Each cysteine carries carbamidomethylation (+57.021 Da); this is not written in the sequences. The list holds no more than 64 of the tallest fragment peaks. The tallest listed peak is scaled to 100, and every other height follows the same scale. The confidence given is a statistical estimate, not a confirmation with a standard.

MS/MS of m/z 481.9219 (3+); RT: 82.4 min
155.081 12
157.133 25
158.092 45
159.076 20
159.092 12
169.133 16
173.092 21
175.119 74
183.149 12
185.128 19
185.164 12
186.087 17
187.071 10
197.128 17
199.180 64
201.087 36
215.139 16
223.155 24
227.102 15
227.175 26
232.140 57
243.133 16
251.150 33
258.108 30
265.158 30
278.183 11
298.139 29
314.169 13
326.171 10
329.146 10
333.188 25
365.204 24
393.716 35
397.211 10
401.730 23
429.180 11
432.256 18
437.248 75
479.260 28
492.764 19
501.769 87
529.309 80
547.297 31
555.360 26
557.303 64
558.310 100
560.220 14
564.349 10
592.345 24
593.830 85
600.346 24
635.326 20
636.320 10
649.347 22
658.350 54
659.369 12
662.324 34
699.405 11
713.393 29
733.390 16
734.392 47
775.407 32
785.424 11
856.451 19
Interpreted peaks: 175.119 y1 +R; 401.730 y7++; 437.248 y8++ +A; 501.769 y9++ +E; 558.310 y10++ +L; 593.830 y11++ +A; 658.350 y12++ +E; 258.108 b3 +GAE; 329.146 b4 +A; 635.326 b13++; 158.092 y1-NH3; 785.424 y7-NH3; 492.764 y9-H2O++; 649.347 y12-H2O++; 314.169 int EAL
Proposed sequence: GAEALEAAAESIRR
Estimated confidence: near certain
Cleavages seen: 7 of 13 | Taxon: Ruegeria pomeroyi | Observed mass: 1442.744 Da
Likely also present: DAPEAMMVAPVTGR (3+), giving 187.071 b2; 232.140 y2; 333.188 y3; 432.256 y4; 529.309 y5; 600.346 y6

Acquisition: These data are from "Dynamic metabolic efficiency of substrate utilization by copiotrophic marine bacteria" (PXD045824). Species in the dataset: Alteromonas macleodii and Ruegeria pomeroyi DSS-3. The sample: strain: DSS-3; material: cells; medium: acetate. Peptides were produced with trypsin as the protease. Spectrometer: Orbitrap Fusion.